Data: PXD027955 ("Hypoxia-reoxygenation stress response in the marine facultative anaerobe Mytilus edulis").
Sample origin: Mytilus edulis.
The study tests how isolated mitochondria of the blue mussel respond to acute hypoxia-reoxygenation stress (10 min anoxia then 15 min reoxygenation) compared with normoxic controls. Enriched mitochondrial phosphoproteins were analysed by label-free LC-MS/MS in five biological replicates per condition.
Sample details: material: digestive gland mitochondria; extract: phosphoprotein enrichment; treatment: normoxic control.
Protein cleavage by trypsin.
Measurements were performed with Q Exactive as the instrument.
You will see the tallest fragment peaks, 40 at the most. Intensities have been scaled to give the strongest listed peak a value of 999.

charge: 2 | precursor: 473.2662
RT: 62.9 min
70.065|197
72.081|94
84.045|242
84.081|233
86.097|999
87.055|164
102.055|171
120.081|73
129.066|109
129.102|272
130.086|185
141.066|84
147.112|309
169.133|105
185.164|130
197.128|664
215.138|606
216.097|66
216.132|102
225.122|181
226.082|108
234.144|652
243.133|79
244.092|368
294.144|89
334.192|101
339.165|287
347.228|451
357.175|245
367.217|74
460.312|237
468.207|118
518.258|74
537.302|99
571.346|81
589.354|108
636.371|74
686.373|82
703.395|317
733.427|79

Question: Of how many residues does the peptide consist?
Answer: Number of residues: 8.

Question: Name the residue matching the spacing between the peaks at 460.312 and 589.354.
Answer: For a gap of 129.042, the match is glutamate (E), with residue mass 129.043.

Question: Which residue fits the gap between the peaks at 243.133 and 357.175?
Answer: Measured gap 114.042 versus residue mass 114.043: a match to asparagine (N).

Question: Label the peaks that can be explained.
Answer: 84.045: imm E-H2O, 84.081: imm K-NH3, 86.097: imm L/I, 87.055: imm N, 102.055: a(1), 129.102: y(1)-H2O, 130.086: y(1)-NH3, 147.112: y(1), 215.138: a(2), 216.097: int. NE-CO, 216.132: y(2)-H2O, 225.122: b(2)-H2O, 226.082: int. NE-H2O, 234.144: y(2), 243.133: b(2), 244.092: int. NE, 339.165: b(3)-H2O, 347.228: y(3), 357.175: b(3), 460.312: y(4), 468.207: b(4)-H2O, 571.346: y(5)-H2O, 589.354: y(5), 686.373: y(6)-NH3, 703.395: y(6)

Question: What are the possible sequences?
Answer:
1. ELNEILSK [99%]